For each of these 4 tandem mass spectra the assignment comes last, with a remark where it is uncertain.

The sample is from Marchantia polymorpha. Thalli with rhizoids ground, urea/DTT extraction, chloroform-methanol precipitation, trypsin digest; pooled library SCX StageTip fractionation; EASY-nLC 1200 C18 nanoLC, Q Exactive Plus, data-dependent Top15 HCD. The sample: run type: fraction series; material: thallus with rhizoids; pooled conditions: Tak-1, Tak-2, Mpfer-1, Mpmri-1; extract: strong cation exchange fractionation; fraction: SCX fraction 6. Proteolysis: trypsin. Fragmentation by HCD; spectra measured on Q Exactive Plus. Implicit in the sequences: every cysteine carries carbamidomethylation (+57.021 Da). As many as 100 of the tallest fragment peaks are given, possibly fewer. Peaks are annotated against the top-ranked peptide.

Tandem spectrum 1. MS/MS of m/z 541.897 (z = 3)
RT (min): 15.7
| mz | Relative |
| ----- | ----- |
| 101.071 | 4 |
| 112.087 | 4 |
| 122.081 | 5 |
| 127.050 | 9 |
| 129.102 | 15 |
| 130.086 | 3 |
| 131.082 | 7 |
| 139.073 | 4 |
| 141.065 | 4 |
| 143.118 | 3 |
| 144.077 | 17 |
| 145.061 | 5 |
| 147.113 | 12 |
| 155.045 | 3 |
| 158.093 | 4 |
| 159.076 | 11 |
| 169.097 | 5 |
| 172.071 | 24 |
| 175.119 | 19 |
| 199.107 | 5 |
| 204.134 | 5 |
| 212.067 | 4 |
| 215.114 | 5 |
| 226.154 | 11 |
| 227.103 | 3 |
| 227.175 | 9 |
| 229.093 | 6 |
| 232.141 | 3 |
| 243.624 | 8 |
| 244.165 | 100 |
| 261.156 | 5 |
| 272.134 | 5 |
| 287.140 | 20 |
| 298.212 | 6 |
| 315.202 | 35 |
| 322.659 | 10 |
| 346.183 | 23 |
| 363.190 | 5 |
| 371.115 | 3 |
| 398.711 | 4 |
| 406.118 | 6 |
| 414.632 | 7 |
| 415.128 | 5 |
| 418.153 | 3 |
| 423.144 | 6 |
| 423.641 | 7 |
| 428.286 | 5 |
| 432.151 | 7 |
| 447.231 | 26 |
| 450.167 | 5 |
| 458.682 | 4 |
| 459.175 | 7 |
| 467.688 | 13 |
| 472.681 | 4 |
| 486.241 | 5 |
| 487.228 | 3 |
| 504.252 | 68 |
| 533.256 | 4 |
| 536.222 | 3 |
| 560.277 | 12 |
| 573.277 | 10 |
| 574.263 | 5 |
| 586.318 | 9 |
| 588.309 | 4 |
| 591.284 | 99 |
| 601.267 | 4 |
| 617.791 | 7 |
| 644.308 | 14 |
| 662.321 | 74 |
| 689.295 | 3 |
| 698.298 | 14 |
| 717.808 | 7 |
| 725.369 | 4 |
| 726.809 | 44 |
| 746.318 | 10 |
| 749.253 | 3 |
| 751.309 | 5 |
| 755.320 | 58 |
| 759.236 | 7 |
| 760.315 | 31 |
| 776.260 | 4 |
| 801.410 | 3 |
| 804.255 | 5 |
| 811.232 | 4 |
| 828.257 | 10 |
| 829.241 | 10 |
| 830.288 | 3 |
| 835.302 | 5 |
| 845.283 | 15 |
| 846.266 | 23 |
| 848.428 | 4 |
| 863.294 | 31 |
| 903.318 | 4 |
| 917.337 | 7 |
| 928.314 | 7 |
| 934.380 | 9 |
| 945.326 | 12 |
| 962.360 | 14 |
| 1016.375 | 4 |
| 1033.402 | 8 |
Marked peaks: no assignments
Possible identities: not identified

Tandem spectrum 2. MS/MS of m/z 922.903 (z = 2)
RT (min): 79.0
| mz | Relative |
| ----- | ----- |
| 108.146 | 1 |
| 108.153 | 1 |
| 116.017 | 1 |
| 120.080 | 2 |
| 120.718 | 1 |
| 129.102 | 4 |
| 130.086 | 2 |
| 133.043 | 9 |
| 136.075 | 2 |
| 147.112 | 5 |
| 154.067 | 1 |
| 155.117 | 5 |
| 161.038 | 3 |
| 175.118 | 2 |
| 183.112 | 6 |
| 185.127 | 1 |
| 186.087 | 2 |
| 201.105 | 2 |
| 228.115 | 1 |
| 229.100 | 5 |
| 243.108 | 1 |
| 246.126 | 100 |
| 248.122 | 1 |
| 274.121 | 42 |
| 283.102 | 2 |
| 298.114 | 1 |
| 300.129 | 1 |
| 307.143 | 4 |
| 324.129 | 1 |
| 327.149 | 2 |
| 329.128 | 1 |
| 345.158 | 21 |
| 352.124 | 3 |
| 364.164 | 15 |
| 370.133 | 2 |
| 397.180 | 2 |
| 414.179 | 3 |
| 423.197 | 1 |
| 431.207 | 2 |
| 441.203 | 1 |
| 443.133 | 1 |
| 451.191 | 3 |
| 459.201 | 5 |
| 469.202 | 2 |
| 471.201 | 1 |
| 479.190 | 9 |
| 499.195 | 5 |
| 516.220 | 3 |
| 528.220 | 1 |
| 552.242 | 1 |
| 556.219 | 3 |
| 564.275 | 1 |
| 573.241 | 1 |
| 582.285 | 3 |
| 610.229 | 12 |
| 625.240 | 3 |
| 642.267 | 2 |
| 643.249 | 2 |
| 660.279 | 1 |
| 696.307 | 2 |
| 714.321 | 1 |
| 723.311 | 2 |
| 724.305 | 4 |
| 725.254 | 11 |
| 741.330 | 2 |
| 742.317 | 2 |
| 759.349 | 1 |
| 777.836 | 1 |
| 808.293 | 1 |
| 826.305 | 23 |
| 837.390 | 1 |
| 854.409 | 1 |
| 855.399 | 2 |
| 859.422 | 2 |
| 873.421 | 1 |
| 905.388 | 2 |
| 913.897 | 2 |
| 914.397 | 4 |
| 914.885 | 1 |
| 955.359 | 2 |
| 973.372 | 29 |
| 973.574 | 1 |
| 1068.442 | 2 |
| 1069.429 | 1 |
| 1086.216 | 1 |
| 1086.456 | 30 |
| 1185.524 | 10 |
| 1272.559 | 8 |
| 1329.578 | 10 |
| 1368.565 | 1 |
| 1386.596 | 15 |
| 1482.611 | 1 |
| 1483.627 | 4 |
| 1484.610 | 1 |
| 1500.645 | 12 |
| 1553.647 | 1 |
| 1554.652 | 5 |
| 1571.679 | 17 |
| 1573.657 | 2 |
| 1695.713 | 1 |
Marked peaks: y1 at 147.11, y2 at 307.14, y3 at 364.16, y4 at 479.19, y5 at 610.23, y6 at 725.25, y7 at 826.31, y8 at 973.37, y9 at 1086.46, y10 at 1185.52, y11 at 1272.56, y12 at 1329.58, y13 at 1386.60, y14 at 1500.65, y15 at 1571.68, b2 at 274.12, b3 at 345.16, b4 at 459.20, b5 at 516.22, b6 at 573.24, b7 at 660.28, b8 at 759.35, y1-H2O at 129.10, y1-NH3 at 130.09, y7-H2O at 808.29, y8-H2O at 955.36, y9-H2O at 1068.44, y9-NH3 at 1069.43, y14-NH3 at 1483.63, y15-NH3 at 1554.65, y15-NH3^2 at 777.84, b3-H2O at 327.15, b5-NH3 at 499.20, b6-NH3 at 556.22, b7-H2O at 642.27, b7-NH3 at 643.25, b8-H2O at 741.33, b8-NH3 at 742.32, b9-H2O at 854.41, b9-NH3 at 855.40, a1 at 133.04, a2 at 246.13, a4 at 431.21, precursor-H2O^2 at 913.90, int IA at 185.13, int AN at 186.09, int ANG at 243.11, int ANGG at 300.13, imm(F) at 120.08, precursor-H2O^2 13C at 914.40
Possible identities:
  CIANGGSVLFTDMDGCK (confidence 99%)

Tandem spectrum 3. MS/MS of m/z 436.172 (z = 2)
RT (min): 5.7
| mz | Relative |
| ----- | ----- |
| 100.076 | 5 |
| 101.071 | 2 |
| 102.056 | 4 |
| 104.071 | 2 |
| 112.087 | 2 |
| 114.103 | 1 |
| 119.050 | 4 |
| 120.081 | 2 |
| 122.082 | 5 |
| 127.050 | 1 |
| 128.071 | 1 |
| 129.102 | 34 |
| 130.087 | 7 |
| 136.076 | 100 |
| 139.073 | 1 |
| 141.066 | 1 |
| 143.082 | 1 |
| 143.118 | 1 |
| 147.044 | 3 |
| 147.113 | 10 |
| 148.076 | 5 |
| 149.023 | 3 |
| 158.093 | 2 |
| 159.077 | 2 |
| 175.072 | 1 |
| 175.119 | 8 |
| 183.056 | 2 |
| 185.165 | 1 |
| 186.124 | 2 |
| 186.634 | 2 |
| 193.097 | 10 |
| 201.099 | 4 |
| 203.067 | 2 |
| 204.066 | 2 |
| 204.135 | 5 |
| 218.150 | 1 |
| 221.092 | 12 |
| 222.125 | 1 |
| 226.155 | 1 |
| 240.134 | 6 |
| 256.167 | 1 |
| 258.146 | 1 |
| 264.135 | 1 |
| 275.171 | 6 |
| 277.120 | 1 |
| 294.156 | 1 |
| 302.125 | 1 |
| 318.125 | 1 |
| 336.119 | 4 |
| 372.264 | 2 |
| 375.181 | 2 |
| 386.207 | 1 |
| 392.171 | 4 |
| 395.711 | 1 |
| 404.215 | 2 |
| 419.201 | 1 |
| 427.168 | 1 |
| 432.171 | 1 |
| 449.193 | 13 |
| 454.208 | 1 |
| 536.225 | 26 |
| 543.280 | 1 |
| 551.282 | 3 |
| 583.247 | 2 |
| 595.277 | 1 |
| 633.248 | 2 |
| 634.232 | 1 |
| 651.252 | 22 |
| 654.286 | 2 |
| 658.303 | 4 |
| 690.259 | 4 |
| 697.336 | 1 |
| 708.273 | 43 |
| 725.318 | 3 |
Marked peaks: y1 at 175.12, y3 at 392.17, y4 at 449.19, y5 at 536.23, y6 at 651.25, y7 at 708.27, b2 at 221.09, b3 at 336.12, y1-NH3 at 158.09, y2-NH3 at 318.13, y4-NH3 at 432.17, y7-H2O at 690.26, a2 at 193.10, precursor-H2O^2 at 427.17, int DS-CO at 175.07, int DS at 203.07, imm(R-NH3) at 112.09, imm(Y) at 136.08
Possible identities:
  YGDSGGCR (confidence 99%)

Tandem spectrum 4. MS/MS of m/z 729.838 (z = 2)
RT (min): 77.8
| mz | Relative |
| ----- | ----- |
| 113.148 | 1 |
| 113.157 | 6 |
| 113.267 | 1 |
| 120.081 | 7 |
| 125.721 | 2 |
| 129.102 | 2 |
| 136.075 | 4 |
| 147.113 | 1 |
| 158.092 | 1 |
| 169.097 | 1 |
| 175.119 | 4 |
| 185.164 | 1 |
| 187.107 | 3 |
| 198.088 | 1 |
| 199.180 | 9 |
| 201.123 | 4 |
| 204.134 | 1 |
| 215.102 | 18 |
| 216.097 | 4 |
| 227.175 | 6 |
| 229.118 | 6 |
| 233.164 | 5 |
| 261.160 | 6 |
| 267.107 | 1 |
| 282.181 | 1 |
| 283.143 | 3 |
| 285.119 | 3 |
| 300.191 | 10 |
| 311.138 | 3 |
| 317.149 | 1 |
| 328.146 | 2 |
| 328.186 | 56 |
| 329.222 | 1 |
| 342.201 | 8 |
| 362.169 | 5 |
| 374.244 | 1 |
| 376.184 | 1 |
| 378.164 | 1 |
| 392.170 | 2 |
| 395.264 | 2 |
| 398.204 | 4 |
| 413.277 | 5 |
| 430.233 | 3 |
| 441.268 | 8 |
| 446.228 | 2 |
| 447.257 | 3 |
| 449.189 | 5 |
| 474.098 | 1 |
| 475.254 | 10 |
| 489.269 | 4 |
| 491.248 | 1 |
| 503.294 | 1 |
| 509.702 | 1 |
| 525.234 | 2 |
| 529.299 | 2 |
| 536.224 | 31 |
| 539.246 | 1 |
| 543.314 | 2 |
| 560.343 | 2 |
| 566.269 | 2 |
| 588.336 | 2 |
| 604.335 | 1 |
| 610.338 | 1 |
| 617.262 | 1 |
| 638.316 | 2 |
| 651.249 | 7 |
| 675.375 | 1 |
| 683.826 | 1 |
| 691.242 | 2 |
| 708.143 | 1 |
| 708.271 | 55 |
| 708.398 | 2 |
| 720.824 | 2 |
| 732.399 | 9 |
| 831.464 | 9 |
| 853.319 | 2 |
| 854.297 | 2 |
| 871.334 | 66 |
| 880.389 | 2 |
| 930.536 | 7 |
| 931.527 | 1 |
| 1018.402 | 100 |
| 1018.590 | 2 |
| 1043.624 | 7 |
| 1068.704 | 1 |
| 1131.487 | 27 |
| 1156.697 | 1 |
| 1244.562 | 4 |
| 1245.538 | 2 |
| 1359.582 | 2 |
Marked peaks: y1 at 175.12, y3 at 392.17, y4 at 449.19, y5 at 536.22, y6 at 651.25, y7 at 708.27, y8 at 871.33, y9 at 1018.40, y9^2 at 509.70, y10 at 1131.49, y11 at 1244.56, b2 at 215.10, b3 at 328.19, b4 at 441.27, b5 at 588.34, y1-NH3 at 158.09, y7-NH3 at 691.24, y8-H2O at 853.32, a2 at 187.11, a3 at 300.19, a4 at 413.28, a5 at 560.34, precursor-H2O^2 at 720.82, int II-CO at 199.18, int DI-CO at 201.12, int II at 227.18, int DI at 229.12, int IF-CO at 233.16, int IF at 261.16, int FY-CO at 283.14, int FY at 311.14, int DII at 342.20, int IIF at 374.24, int DIIF at 489.27, imm(F) at 120.08, imm(Y) at 136.08
Possible identities:
  VDIIFYGDSGGCR (confidence 99%)